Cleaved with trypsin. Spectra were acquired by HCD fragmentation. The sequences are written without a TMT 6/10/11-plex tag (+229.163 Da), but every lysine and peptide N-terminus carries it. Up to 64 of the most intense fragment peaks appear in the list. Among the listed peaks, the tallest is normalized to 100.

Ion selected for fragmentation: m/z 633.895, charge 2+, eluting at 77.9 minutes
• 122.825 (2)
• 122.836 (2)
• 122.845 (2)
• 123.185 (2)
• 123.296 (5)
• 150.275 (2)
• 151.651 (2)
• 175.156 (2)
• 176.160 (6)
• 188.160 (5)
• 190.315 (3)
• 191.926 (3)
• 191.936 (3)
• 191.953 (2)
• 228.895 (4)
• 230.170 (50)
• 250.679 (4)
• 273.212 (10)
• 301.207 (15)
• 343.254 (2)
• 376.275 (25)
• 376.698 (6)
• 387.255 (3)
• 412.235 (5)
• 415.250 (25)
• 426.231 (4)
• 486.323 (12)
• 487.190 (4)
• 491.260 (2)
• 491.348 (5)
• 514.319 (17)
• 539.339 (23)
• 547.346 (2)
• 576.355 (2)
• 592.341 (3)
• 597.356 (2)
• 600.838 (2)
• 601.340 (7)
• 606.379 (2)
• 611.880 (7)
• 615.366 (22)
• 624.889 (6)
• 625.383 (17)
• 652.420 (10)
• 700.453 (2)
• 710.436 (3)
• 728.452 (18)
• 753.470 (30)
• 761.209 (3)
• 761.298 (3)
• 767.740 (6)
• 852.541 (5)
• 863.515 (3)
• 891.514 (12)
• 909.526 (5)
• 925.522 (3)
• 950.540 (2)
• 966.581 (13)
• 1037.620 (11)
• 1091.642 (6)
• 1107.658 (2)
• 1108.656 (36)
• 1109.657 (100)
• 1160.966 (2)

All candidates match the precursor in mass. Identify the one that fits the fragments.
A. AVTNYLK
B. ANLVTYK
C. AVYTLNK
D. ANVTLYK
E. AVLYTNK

Best fit: D

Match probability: 99%
Annotated peaks: 230.170 (whole tag) | 273.212 (a1+) | 301.207 (b1+) | 376.275 (y1+) | 387.255 (a2+) | 415.250 (b2+) | 486.323 (a3+) | 514.319 (b3+) | 539.339 (y2+) | 597.356 (b4-H2O+) | 615.366 (b4+) | 624.889 (precursor-H2O++) | 625.383 (precursor-NH3++) | 652.420 (y3+) | 700.453 (a5+) | 710.436 (b5-H2O+) | 728.452 (b5+) | 753.470 (y4+) | 852.541 (y5+) | 863.515 (a6+) | 891.514 (b6+) | 966.581 (y6+)